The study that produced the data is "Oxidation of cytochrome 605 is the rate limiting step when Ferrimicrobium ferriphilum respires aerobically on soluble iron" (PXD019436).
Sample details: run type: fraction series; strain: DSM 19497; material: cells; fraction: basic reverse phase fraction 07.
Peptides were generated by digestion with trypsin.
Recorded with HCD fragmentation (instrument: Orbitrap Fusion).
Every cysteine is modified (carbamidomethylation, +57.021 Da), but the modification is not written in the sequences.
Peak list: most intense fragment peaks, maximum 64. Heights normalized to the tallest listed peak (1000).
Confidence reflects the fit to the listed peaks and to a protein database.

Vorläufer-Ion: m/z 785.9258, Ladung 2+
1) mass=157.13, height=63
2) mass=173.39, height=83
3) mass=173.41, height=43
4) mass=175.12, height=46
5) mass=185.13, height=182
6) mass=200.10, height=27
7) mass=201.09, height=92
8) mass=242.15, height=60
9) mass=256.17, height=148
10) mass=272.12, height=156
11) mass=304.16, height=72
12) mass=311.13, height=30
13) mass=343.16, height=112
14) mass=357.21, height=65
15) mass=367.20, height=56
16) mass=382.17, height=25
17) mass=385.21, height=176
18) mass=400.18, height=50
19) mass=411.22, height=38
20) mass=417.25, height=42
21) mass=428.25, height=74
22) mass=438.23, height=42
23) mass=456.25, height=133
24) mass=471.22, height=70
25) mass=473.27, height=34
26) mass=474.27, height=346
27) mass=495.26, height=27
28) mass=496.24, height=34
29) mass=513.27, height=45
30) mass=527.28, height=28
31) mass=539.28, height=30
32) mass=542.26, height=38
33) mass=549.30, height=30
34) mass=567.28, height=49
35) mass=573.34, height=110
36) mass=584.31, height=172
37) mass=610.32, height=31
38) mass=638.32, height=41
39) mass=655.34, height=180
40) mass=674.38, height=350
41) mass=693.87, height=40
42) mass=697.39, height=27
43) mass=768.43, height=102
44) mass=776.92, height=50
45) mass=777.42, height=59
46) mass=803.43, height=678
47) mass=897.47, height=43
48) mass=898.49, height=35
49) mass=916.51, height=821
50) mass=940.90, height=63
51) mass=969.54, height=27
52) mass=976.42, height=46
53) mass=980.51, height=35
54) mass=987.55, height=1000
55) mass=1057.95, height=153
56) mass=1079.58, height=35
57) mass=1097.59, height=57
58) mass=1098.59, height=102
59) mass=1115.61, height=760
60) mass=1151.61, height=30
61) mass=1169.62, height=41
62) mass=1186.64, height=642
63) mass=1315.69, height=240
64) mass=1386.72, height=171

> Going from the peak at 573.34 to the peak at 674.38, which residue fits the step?
The difference is 101.04, which corresponds to threonine (T), residue mass 101.05.

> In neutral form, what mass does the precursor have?
Neutral mass: 1569.837 Da; formula: (m/z − 1.00728) × 2.

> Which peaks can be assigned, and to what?
y9 (987.55) | y8 (916.51) | y10 (1115.61) | y7 (803.43) | y11 (1186.64) | y6 (674.38) | y4 (474.27) | y12 (1315.69) | b2 (185.13) | b7 (655.34) | b4 (385.21) | b6 (584.31) | y13 (1386.72) | int AAE (272.12) | b3 (256.17) | b5 (456.25) | int AAEA (343.16) | y5 (573.34) | b8 (768.43) | y10-NH3 (1098.59) | int AE (201.09) | a5 (428.25) | y2 (304.16) | a4 (357.21) | a2 (157.13) | precursor-NH3++ (777.42) | b11 (1097.59) | b4-H2O (367.20) | int AEAQ (400.18) | precursor-H2O++ (776.92) | b6-NH3 (567.28) | y1 (175.12) | b9 (897.47) | y3 (417.25) | b5-H2O (438.23) | y11-NH3 (1169.62) | b7-NH3 (638.32) | y13++ (693.87) | b11-H2O (1079.58) | y8-H2O (898.49) | b10-H2O (980.51) | y10-H2O++ (549.30) | y9-H2O (969.54) | int AQ (200.10)

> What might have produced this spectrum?
LAAEAQALETVGLER [confident, 99%]